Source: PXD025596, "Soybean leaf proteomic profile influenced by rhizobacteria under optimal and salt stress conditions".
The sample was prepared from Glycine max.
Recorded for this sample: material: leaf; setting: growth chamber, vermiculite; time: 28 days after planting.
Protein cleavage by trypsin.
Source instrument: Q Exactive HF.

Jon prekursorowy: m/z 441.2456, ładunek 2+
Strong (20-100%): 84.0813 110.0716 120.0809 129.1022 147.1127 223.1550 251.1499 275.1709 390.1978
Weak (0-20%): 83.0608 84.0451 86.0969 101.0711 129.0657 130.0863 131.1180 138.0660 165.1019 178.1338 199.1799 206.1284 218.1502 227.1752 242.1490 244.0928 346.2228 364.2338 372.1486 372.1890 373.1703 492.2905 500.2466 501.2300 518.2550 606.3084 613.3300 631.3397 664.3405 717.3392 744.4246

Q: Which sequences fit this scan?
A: HLIQN(+0.98)GAK [0.99]

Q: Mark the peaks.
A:
* 84.0451 = Q-NH3 immonium
* 84.0813 = K-NH3 immonium
* 86.0969 = L/I immonium
* 101.0711 = Q immonium
* 110.0716 = H immonium
* 129.0657 = internal GA
* 129.1022 = y(1)-H2O
* 130.0863 = y(1)-NH3
* 147.1127 = y(1)
* 199.1799 = internal LI-CO
* 218.1502 = y(2)
* 223.1550 = a(2)
* 227.1752 = internal LI
* 242.1490 = internal IQ
* 244.0928 = internal QN(+0.98)
* 251.1499 = b(2)
* 275.1709 = y(3)
* 346.2228 = b(3)-H2O
* 364.2338 = b(3)
* 372.1486 = internal QN(+0.98)GA
* 372.1890 = y(4)-H2O
* 373.1703 = y(4)-NH3
* 390.1978 = y(4)
* 492.2905 = b(4)
* 501.2300 = y(5)-NH3
* 518.2550 = y(5)
* 631.3397 = y(6)
* 664.3405 = b(6)
* 744.4246 = y(7)

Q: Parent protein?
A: Phosphoglycerate kinase (LOC100795933, I1KTX8), residues 130 to 137; number of other genes with the same peptide: 1.

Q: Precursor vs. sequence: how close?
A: We calculate m/z 441.2456, so the error is 0.0 ppm.

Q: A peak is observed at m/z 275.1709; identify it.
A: Assignment for m/z 275.1709: y(3), i.e. the last 3 residues (GAK), charge 1+.

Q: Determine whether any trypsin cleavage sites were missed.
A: Missed cleavages: none.